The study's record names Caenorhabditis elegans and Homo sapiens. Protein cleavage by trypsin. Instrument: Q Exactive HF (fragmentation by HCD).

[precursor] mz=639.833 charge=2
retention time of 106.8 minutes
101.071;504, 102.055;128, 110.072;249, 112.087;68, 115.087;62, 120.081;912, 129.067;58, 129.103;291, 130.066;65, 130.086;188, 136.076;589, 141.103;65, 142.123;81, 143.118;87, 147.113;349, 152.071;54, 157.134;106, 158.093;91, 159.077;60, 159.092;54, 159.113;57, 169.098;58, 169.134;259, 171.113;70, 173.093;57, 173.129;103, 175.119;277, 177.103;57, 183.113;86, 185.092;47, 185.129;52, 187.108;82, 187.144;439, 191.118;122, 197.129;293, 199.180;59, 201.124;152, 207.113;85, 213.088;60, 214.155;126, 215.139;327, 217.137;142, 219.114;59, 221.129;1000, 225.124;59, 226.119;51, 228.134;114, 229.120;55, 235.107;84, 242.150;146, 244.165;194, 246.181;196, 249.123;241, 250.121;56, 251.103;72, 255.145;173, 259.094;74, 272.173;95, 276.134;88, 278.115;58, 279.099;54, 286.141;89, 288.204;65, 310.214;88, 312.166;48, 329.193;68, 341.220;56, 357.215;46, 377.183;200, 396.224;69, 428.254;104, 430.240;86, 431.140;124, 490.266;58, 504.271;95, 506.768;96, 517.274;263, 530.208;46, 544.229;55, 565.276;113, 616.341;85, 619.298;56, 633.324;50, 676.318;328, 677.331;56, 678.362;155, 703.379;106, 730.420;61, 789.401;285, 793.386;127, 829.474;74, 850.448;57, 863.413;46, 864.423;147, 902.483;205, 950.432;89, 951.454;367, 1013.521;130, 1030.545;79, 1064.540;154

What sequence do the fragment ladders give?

Given a precursor m/z of 639.833 and a charge of 2+, the neutral mass equals 1277.651 Da.

Start at 19.018 (water plus a proton) and follow the y series from the C-terminus:
y1 147.113: +128.095 = K
y2 246.181: +99.068 = V
y4 504.271: +258.090 = possibly E + E
y5 619.298: +115.027 = D
y6 676.318: +57.020 = G
y7 789.401: +113.083 = L/I
y8 902.483: +113.082 = L/I
y9 1030.545: +128.062 = Q
Last y ion to MH+: 248.11 = a gap that may be F + T (this step gives no order)

b ions in order from the N-terminus, measured from a proton (1.007):
b2 249.123: +248.116 = a gap that may be F + T (this step gives no order)
b3 377.183: +128.060 = Q
b4 490.266: +113.083 = L/I

So far the sequence reads [248.116 Da]QLLGD[258.090 Da]VK, with masses in place of the unread parts. Leu and Ile weigh the same, so both are written L.

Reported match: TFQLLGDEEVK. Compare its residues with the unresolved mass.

The gap of 248.116 is TF, calculated 248.116.
The gap of 258.090 is EE, calculated 258.085.
Whole peptide: calculated 1277.650 Da, measured 1277.651.

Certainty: very high
Peak labels: 101.071: immonium Q, 102.055: immonium E, 120.081: immonium F, 129.103: y1-H2O, 130.086: y1-NH3, 147.113: y1, 221.129: a2, 246.181: y2, 249.123: b2, 286.141: internal LGD, 357.215: y3-H2O, 377.183: b3, 431.140: internal GDEE, 490.266: b4, 504.271: y4, 506.768: y9-H2O++, 619.298: y5, 676.318: y6, 789.401: y7, 902.483: y8, 1013.521: y9-NH3, 1030.545: y9